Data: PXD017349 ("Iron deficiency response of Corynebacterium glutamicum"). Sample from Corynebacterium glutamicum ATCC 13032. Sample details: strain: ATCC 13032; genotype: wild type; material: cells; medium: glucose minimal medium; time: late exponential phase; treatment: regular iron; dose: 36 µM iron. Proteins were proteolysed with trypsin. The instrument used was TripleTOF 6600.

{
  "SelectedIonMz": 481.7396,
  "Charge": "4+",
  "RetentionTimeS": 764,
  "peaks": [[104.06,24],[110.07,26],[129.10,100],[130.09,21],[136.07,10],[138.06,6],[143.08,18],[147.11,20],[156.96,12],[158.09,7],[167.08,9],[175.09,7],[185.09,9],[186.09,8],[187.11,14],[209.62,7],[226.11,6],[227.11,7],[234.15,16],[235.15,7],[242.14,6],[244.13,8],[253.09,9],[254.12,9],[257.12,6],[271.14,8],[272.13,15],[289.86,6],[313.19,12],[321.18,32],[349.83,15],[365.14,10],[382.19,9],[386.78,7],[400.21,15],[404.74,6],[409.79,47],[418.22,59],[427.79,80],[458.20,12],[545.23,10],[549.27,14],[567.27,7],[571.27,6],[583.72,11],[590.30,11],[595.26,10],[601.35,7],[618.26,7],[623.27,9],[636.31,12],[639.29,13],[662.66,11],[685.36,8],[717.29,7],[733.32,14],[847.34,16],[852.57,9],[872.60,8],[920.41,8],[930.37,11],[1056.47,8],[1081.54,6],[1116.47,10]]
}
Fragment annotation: imm. M 104.06 | imm. H 110.07 | y1-H2O+ 129.10 | y1+ 147.11 | a2+ 158.09 | b2+ 186.09 | b10+++ 349.83 | b5+ 458.20 | b6+ 595.26 | b8+ 847.34 | b9-H2O+ 930.37 | b11-H2O+ 1116.47
Candidate: NASNAHHDTVSMPSSKIK
Conf.: 90%
Not ruled out: none close
Precursor mass error: +1.3 ppm
Matched intensity: 28%
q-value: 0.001
Protein match: Small ribosomal subunit protein uS8 (rpsH, Q8NSX8)
Organism: Corynebacterium glutamicum
Order not fixed by the main ion series: N1-A2, S3-A5, H7-D8, T9-V10, S11-I17